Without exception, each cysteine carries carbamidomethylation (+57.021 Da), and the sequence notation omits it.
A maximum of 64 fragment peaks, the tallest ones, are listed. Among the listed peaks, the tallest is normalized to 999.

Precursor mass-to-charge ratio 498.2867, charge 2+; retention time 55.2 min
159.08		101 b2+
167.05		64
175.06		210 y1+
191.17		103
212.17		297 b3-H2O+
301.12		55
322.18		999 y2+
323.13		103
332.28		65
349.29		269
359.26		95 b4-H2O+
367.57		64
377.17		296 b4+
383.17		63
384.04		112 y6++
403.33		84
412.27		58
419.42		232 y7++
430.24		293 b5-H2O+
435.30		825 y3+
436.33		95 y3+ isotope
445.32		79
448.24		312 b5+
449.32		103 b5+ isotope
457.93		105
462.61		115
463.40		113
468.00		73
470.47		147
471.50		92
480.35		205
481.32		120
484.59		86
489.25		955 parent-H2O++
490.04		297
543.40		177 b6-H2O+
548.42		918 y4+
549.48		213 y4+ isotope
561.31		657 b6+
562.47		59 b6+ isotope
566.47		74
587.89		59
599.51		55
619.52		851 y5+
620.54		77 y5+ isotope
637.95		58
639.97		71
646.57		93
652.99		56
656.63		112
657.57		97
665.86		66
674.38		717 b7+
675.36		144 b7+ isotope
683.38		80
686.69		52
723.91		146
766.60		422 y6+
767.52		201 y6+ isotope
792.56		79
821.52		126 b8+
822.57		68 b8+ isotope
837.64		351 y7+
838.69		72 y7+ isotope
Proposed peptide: ASAFAILFR
Reliability: firm, 99%
Modified residues: none; Molecular formula: C48H74N12O11; Precursor error: -1.2 ppm; Cleavages seen: 7 of 8; From protein: EngB-type G domain-containing protein (Tb11.01.8760, Q380Y8); Position in protein: 148-156; Precursor neutral mass: 994.559 Da

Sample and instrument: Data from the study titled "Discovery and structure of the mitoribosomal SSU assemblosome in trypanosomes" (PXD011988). The sample originates from Trypanosoma brucei brucei TREU927. Sample conditions: strain: TREU927; material: affinity-purified mitoribosomal small subunit assembly intermediate. Digestion of the proteins employed trypsin. The mass spectrometer used for acquisition was LTQ Orbitrap Elite. Low-resolution MS/MS; allow 0.5 m/z on fragment masses.